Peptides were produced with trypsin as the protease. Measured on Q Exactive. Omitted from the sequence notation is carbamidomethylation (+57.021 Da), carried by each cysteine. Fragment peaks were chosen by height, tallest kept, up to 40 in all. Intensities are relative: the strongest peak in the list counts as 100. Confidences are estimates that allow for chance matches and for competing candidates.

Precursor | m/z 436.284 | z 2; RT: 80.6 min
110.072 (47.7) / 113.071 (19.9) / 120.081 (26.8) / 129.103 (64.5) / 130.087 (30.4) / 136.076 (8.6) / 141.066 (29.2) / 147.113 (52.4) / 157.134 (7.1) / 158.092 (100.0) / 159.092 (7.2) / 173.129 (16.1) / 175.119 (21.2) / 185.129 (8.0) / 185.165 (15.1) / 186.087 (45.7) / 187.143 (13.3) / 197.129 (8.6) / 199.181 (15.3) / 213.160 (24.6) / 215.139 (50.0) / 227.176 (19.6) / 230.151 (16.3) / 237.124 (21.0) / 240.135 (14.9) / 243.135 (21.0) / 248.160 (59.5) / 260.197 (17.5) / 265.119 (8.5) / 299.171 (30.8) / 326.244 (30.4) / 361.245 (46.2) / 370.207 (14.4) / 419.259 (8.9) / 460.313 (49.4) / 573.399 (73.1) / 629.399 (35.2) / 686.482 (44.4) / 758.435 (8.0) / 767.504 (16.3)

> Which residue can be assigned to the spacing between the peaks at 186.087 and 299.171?
The gap equals 113.084 and corresponds to leucine or isoleucine (L/I), which has a residue mass of 113.084.

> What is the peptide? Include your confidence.
NALIVLTK
Estimated confidence: 99%

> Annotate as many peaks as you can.
129.103: y1-H2O; 130.087: y1-NH3; 147.113: y1; 157.134: internal-AL-CO; 158.092: a2; 185.129: internal-AL; 185.165: internal-IV-CO; 186.087: b2; 187.143: internal-LT-CO; 197.129: internal-LT-H2O; 199.181: internal-LI-CO; 213.160: internal-IV; 215.139: internal-LT; 227.176: internal-LI; 230.151: y2-H2O; 248.160: y2; 299.171: b3; 326.244: internal-LIV; 361.245: y3; 460.313: y4; 573.399: y5; 686.482: y6

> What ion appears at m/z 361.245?
You are looking at y3 at m/z 361.245, which corresponds to the last 3 residues (LTK), charge 1+.

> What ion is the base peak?
The identity of the m/z 158.092 peak is a2: the first 2 residues (NA), charge 1+, minus CO.